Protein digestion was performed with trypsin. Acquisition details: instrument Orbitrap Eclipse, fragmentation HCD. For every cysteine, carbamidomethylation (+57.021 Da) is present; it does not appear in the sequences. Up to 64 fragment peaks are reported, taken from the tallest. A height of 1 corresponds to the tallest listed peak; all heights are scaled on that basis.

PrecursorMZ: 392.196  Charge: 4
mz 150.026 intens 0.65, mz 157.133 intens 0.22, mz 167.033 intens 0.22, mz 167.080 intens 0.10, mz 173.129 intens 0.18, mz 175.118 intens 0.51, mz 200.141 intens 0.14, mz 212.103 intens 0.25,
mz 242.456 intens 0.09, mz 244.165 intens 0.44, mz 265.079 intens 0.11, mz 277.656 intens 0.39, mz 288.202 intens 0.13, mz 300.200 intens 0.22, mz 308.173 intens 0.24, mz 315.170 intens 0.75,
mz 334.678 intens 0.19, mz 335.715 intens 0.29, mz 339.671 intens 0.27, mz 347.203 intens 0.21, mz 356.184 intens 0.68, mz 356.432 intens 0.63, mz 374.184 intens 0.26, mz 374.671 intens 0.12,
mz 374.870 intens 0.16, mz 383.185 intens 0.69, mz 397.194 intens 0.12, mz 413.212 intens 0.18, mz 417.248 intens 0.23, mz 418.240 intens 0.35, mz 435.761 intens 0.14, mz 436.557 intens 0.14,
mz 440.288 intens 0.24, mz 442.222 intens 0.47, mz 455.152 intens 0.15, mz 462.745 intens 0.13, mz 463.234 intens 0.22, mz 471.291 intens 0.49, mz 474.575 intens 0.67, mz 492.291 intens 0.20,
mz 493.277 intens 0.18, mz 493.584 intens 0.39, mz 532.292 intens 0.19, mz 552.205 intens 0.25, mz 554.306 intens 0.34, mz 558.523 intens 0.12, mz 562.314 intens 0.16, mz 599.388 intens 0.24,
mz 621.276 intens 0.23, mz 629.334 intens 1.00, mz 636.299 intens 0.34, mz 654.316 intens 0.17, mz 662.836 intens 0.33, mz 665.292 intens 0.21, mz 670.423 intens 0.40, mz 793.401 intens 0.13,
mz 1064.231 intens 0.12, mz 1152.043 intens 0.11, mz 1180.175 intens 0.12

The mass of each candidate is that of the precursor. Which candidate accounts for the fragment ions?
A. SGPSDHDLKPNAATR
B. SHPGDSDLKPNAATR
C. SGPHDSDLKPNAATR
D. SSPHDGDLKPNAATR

Final answer: A, SGPSDHDLKPNAATR. Count of matched b and y ions: 14 for A, 9 for B, 12 for C and 9 for D.

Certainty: confident, 99%
Ions assigned: 175.118 is y1, 315.170 is y6++, 347.203 is y3, 356.184 is y13++++, 356.432 is y13++++ 13C, 374.870 is y10+++, 413.212 is y11+++, 418.240 is y4, 435.761 is y8++, 442.222 is y12+++, 455.152 is internal SDHD, 474.575 is y13+++, 493.277 is y9++, 493.584 is y14+++, 532.292 is y5, 552.205 is internal PSDHD, 629.334 is y6, 654.316 is y12-NH3++, 662.836 is y12++, 665.292 is internal PSDHDL